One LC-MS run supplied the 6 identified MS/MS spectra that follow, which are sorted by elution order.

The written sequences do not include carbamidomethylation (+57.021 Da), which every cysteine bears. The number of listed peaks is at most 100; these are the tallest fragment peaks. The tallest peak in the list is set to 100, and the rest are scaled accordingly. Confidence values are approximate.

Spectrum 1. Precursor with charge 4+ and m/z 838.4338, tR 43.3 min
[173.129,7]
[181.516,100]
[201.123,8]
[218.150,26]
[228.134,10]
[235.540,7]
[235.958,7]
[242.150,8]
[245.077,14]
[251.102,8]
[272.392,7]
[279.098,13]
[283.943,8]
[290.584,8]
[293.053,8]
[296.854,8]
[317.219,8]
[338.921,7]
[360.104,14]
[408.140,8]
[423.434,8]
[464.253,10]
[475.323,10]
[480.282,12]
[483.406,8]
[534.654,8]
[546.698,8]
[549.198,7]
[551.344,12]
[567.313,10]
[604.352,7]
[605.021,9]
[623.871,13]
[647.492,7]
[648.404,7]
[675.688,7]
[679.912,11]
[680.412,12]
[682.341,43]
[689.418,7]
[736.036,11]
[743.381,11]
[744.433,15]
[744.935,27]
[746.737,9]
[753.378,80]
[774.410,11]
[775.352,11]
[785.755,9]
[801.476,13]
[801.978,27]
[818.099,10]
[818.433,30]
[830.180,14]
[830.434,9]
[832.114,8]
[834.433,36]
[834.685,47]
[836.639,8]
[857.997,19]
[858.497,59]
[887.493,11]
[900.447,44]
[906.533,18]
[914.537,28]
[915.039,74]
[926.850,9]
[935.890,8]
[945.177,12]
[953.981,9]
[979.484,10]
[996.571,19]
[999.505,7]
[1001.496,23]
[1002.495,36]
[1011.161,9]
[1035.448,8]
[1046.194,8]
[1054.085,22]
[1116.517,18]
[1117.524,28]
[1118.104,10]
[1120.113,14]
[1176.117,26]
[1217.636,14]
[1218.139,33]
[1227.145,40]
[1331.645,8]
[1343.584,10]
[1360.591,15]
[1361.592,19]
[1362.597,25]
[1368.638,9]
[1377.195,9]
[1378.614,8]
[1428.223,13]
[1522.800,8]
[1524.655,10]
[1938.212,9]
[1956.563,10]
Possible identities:
1. LLKHPTGLLQGSLELNLYDEDTFADSYVAK (confidence 0.99)
Theoretical neutral mass: 3349.7082 Da
Matched peaks: y2 +AK at 218.15, y3 +V at 317.22, y4 +Y at 480.28, y5 +S at 567.31, y6 +D at 682.34, y7 +A at 753.38, y8 +F at 900.45, y9 +T at 1001.50, y10 +D at 1116.52, y12 +DE at 1360.59, b10^2 at 551.34, b13^2 +GSL at 679.91, b14^2 +E at 744.43, b16^2 +LN at 858.00, b17^2 +L at 914.54, b20^2 +YDE at 1118.10, y2-17 at 201.12, b22-17^2 at 1217.64, int(DED) at 360.10, int(YDE) at 408.14, b13^2+i at 680.41, b22-17^2+i at 1218.14, y12+i at 1361.59, y12+2i at 1362.60

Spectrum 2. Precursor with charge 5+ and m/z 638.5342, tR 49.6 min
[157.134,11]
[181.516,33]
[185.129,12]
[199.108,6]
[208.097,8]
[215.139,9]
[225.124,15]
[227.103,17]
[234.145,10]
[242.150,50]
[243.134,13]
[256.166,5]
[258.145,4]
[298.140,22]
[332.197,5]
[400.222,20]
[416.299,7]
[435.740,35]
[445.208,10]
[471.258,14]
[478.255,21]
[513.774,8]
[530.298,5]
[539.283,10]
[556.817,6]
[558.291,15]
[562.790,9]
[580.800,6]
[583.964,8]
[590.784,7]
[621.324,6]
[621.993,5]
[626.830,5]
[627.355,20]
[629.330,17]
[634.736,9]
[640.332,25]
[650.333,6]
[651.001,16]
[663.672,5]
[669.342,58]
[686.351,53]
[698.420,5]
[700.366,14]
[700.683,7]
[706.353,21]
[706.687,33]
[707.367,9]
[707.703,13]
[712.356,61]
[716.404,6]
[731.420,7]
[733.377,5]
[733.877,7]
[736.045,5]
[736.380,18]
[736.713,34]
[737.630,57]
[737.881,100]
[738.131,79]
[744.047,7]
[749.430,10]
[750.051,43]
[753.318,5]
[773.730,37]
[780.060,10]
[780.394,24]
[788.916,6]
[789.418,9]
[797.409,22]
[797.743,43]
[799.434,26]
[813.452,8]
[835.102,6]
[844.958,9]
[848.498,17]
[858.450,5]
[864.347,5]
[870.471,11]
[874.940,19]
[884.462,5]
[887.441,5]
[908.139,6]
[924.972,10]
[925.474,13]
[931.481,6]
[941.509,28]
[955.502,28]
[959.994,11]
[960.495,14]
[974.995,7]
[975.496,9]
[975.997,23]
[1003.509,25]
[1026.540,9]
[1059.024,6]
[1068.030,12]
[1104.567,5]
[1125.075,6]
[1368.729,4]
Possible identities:
1. LQPEAFLAALESGLGDHADVKAPCHTLLSK (confidence 0.99)
Theoretical neutral mass: 3187.6336 Da
Matched peaks: y2 +SK at 234.15, y6 at 698.42, y7 +C at 858.45, y8 +P at 955.50, y8^2 at 478.26, y9 +A at 1026.54, y9^2 at 513.77, y11^2 +VK at 627.36, y12 +D at 1368.73, y14^2 +HA at 788.92, y16^2 +GD at 874.94, y17^2 +L at 931.48, y17^3 at 621.32, y18^2 +G at 959.99, y18^3 at 640.33, y19^2 +S at 1003.51, y19^3 at 669.34, y20^2 +E at 1068.03, y20^3 at 712.36, y21^3 +L at 750.05, y22^3 +A at 773.73, y23^3 +A at 797.41, y24^3 +L at 835.10, b2 +LQ at 242.15, b5 +PEA at 539.28, b6 +F at 686.35, b7 +L at 799.43, b8 +A at 870.47, b9 +A at 941.51, y20-18^2 at 1059.02, b2-17 at 225.12, int(LA-28) at 157.13, int(LA) at 185.13, int(PE-28) at 199.11, int(TL) at 215.14, int(PE) at 227.10, int(LE) at 243.13, int(LAA) at 256.17, int(SGL) at 258.15, int(PEA) at 298.14, int(AFL) at 332.20, int(PEAF) at 445.21, int(PEAFL) at 558.29, int(PEAFLA) at 629.33, y14^2+i at 789.42, y23^3+i at 797.74, y18^2+i at 960.50

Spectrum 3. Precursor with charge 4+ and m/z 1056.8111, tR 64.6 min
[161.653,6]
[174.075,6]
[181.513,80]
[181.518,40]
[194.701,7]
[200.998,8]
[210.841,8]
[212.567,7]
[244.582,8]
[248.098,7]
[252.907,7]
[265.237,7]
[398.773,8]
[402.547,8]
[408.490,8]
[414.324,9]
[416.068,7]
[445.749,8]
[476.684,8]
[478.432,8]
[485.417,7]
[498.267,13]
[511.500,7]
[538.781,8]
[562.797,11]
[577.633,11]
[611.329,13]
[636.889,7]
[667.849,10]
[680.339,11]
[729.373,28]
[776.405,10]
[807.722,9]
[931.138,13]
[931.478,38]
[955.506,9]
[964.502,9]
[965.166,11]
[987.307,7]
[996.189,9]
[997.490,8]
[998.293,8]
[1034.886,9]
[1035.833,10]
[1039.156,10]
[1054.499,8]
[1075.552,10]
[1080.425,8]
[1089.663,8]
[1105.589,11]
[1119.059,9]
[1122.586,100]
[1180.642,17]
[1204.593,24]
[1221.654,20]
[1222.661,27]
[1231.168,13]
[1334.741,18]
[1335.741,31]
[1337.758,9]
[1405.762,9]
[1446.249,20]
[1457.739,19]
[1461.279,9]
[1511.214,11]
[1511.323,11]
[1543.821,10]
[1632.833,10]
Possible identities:
1. RPPAAAPDLADEPGVPPRPVLELTCNGVLVPFEMSLATVK (confidence 0.90)
Theoretical neutral mass: 4223.2123 Da
Matched peaks: y10 at 1122.59, y11 +V at 1221.65, y11^2 at 611.33, y12 +L at 1334.74, b8 at 776.41, b11 +LAD at 1075.55, b12 +E at 1204.59, b15 +PGV at 1457.74, b15^2 at 729.37, b27^3 at 931.14, b30^3 +VLV at 1034.89, b27^3+i at 931.48, y11+i at 1222.66

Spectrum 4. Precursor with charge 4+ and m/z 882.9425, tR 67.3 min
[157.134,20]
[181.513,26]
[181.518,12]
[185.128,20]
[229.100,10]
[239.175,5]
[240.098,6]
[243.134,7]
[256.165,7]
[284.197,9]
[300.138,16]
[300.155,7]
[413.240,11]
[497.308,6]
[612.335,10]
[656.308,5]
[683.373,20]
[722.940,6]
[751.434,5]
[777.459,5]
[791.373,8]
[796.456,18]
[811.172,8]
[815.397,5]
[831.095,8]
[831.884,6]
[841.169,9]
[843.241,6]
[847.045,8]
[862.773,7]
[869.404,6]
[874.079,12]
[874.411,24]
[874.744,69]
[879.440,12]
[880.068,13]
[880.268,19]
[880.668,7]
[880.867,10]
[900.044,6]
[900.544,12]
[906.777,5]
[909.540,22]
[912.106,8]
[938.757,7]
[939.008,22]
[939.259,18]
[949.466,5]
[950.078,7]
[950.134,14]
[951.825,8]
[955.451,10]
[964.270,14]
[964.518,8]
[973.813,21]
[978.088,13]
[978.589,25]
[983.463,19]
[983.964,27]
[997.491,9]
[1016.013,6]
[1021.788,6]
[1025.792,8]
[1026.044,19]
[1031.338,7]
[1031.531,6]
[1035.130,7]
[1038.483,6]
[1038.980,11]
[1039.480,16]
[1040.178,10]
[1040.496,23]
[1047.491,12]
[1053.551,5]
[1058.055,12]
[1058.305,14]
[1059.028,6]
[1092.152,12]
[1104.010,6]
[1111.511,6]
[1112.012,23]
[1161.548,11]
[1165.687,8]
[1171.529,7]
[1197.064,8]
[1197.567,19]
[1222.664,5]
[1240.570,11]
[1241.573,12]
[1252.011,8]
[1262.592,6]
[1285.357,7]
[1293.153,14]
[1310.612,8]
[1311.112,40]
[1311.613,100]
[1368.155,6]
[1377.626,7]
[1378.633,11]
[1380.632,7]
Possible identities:
1. LGLEQAALIPMAVEQGFVFHHAEPEYLMMTR (confidence 0.90)
Theoretical neutral mass: 3527.7404 Da
Matched peaks: y8 at 1040.50, y10 +AE at 1240.57, y11 +H at 1377.63, y18^2 at 1111.51, y22^2 at 1310.61, y22^3 at 874.08, y24^3 +LI at 949.47, b3 +LGL at 284.20, b4 +E at 413.24, b6 +QA at 612.34, b7 +A at 683.37, b8 +L at 796.46, b9 +I at 909.54, b24^3 at 862.77, y17-17^2 at 1038.48, y22^3+i at 874.41, y22^3+2i at 874.74, y17-17^2+i at 1038.98, y17-17^2+2i at 1039.48, y10+i at 1241.57, y11+i at 1378.63

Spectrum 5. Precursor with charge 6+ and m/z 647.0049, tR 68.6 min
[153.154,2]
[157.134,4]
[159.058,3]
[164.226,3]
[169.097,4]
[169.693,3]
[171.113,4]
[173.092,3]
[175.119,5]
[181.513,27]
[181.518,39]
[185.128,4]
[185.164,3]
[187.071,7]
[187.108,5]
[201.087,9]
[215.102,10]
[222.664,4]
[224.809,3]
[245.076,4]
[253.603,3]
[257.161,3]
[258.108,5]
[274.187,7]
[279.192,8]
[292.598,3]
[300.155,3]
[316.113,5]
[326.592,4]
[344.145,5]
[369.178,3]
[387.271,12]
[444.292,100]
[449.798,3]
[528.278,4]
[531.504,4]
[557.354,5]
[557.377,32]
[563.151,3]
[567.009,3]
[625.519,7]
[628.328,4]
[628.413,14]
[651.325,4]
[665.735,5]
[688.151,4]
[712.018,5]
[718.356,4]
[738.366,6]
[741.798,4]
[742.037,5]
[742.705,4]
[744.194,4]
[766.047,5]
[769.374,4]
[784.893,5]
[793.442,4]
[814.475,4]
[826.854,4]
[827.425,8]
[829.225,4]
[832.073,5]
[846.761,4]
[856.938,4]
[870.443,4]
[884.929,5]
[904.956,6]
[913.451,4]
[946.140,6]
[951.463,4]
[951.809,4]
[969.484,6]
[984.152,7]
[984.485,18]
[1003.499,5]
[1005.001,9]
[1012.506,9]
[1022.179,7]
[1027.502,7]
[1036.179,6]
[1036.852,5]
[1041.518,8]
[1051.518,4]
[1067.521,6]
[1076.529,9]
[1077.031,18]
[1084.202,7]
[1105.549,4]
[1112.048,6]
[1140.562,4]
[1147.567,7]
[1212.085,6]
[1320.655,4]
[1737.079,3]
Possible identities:
1. VDEAAASLGHTADTLRAELTEAAEAQKAELGEALGLVR (confidence 0.90)
Theoretical neutral mass: 3875.9865 Da
Matched peaks: y1 +R at 175.12, y2 +V at 274.19, y3 +L at 387.27, y4 +G at 444.29, y5 +L at 557.38, y5^2 at 279.19, y6 +A at 628.41, y8 +GE at 814.48, b2 +VD at 215.10, b3 +E at 344.15, b21^2 at 1076.53, b22^2 +A at 1112.05, b23^2 +A at 1147.57, b24^2 +E at 1212.09, b25^3 +A at 832.07, b29^3 at 984.15, y2-17 at 257.16, b20-17^2 at 1003.50, b21-18^2 at 1067.52, a2 at 187.11, int(GEA) at 258.11, int(ELG) at 300.16, int(DEA) at 316.11, b29^3+i at 984.49, b21^2+i at 1077.03

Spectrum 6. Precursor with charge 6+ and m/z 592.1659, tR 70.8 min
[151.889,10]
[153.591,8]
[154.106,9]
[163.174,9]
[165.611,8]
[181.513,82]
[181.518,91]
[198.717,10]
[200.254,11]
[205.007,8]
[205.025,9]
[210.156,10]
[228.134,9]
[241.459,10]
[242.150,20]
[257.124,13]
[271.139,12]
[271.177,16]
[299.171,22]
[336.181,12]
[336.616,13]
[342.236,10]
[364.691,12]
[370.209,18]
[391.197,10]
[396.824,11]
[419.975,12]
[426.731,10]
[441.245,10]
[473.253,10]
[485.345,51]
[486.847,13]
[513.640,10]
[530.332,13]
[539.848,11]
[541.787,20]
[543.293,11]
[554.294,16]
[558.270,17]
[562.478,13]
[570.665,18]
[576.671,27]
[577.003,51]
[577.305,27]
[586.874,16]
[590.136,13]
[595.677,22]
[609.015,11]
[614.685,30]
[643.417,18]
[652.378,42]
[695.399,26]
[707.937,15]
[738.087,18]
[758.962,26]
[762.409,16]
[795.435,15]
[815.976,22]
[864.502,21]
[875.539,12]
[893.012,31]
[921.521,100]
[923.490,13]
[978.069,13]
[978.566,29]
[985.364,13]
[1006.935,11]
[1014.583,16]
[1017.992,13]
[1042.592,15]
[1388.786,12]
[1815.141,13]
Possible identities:
1. AAGVAMGLGPSAVAALQGALGGPDTEILALKFDPLKK (confidence 0.90)
Theoretical neutral mass: 3546.9484 Da
Matched peaks: y4 at 485.35, y7 +KFD at 875.54, y9^2 +AL at 530.33, y10^2 +L at 586.87, y11^2 +I at 643.42, y12^2 +E at 707.94, y14^2 +DT at 815.98, y15^2 +P at 864.50, y15^3 at 576.67, y16^2 +G at 893.01, y16^3 at 595.68, y17^2 +G at 921.52, y17^3 at 614.69, y18^2 +L at 978.07, y18^3 at 652.38, b4 at 299.17, b5 +A at 370.21, b7 +MG at 558.27, a4 at 271.18, int(AGV) at 228.13, int(AVA) at 242.15, int(QGA) at 257.12, int(KFD) at 391.20, y15^3+i at 577.00, y18^2+i at 978.57

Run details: The sample is from Chlamydomonas reinhardtii. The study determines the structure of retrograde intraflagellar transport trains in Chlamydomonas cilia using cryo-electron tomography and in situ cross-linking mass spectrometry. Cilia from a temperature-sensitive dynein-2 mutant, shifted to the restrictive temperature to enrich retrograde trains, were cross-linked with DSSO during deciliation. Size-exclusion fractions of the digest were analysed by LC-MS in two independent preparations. The proteins underwent trypsin digestion. The instrument was Orbitrap Eclipse.